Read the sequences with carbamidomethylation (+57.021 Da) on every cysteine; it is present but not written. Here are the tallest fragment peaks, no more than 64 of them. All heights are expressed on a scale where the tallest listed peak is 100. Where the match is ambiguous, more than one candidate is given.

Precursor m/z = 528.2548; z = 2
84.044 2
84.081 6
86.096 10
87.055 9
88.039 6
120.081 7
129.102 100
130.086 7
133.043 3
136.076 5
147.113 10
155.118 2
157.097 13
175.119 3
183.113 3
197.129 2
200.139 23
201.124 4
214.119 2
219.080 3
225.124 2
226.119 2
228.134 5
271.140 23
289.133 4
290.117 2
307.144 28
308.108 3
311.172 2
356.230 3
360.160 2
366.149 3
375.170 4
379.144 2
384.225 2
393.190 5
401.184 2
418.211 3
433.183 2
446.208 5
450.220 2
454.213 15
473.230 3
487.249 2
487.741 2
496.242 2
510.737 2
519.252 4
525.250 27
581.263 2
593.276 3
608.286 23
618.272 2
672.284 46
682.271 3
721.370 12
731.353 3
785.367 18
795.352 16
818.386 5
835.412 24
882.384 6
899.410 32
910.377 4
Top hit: GVNIM[+15.9949]AFCK 99%
Elemental formula: C45H74N12O13S2 | Calculated mass: 1054.4940 Da | Precursor mass error: +1.0 ppm | Matched intensity: 85% | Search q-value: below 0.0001 | Source protein: Large ribosomal subunit protein uL11c (KIW84_053169, A0A9D5AIF5)
Peaks accounted for:
m/z 84.081: immonium K-NH3
m/z 86.096: immonium L/I
m/z 87.055: immonium N
m/z 120.081: immonium F
m/z 129.102: a2
m/z 130.086: y1-NH3
m/z 133.043: immonium C(cam)
m/z 147.113: y1
m/z 157.097: b2
m/z 200.139: int(NI-CO)
m/z 214.119: int(VN)
m/z 219.080: int(M[+15.9949]A)
m/z 228.134: int(NI)
m/z 271.140: b3
m/z 289.133: y2-H2O
m/z 290.117: y2-NH3
m/z 307.144: y2
m/z 308.108: int(FC)
m/z 356.230: a4
m/z 366.149: int(M[+15.9949]AF)
m/z 375.170: int(NIM[+15.9949])
m/z 379.144: int(AFC)
m/z 384.225: b4
m/z 393.190: y6²⁺
m/z 446.208: int(NIM[+15.9949]A)
m/z 454.213: y3
m/z 519.252: prec-H2O²⁺
m/z 525.250: y4
m/z 608.286: y5-CH4SO
m/z 672.284: y5
m/z 721.370: y6-CH4SO
m/z 731.353: b7-H2O
m/z 785.367: y6
m/z 835.412: y7-CH4SO
m/z 882.384: y7-NH3
m/z 899.410: y7

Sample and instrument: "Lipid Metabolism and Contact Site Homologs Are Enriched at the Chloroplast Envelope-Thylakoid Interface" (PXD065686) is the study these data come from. Derived from Lathyrus oleraceus. The study asks how lipids move from the chloroplast envelope to the thylakoid membrane, testing for direct membrane contacts. Pea chloroplast membranes were split into inner envelope and thylakoid fractions and then separated on continuous sucrose gradients. Serial gradient fractions were profiled by proteomics to find proteins enriched in an intermediate-density membrane population. Recorded for this sample: material: chloroplast membrane fraction; extract: sucrose gradient membrane fraction, in-gel tryptic digest. The digesting enzyme was trypsin. Instrument of acquisition: Orbitrap Eclipse.